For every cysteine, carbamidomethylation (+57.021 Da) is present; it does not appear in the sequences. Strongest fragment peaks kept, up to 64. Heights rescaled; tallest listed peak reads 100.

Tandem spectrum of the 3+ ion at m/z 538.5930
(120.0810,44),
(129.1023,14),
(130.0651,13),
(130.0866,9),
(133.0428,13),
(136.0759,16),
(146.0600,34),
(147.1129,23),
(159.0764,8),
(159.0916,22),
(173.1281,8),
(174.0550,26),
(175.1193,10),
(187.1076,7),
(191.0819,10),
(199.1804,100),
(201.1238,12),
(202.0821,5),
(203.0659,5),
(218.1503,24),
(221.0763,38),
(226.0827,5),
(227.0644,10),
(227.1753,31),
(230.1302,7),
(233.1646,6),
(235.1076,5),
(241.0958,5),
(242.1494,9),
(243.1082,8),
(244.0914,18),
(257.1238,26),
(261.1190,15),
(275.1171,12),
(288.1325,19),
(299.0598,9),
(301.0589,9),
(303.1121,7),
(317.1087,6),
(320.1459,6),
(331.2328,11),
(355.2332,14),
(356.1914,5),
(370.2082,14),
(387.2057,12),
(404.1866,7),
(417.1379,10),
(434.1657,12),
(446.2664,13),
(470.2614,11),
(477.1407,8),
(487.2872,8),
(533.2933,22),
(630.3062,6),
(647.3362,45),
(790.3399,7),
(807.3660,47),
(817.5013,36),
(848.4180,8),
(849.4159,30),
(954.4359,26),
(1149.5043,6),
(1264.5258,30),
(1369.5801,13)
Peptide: LIQDW(kyn)FCNSDIAK (confidence 90%)
Elemental formula: C71H108N18O23S
Theoretical neutral mass: 1612.7555 Da
Precursor error: +1.0 ppm
Explained intensity: 54%
Cleavages seen: 10 of 12
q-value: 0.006
Measured neutral mass: 1612.757 Da
Order not shown by the fragments: S9-D10
Fragment annotation: 199.1804 = a2+, 807.3660 = y7+, 647.3362 = y6+, 120.0810 = immonium F, 227.1753 = b2+, 954.4359 = y8+, 218.1503 = y2+, 147.1129 = y1+, 159.0916 = immonium W, 533.2933 = y5+, 244.0914 = int QD, 129.1023 = y1-H2O+, 355.2332 = b3+, 1369.5801 = y11-H2O+, 133.0428 = immonium C(cam), 201.1238 = y2-NH3+, 434.1657 = int QDW(kyn), 331.2328 = y3+, 470.2614 = b4+, 242.1494 = int IQ, 130.0866 = y1-NH3+, 477.1407 = int CNSD, 790.3399 = y7-NH3+, 404.1866 = y7++, 630.3062 = y6-NH3+, 317.1087 = int NSD, 203.0659 = int SD, 202.0821 = int NS

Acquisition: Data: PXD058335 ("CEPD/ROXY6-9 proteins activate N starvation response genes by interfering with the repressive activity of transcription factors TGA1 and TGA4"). The analysed material came from Arabidopsis thaliana. Conditions of this sample: strain: Col-0; material: root; treatment: biotin 150 µM, 1 h; extract: streptavidin pull-down of biotinylated proteins. Digest: trypsin. The mass spectrometer used for acquisition was Q Exactive HF. Where isotope peaks gave a fragment's charge, it was converted to its singly charged m/z.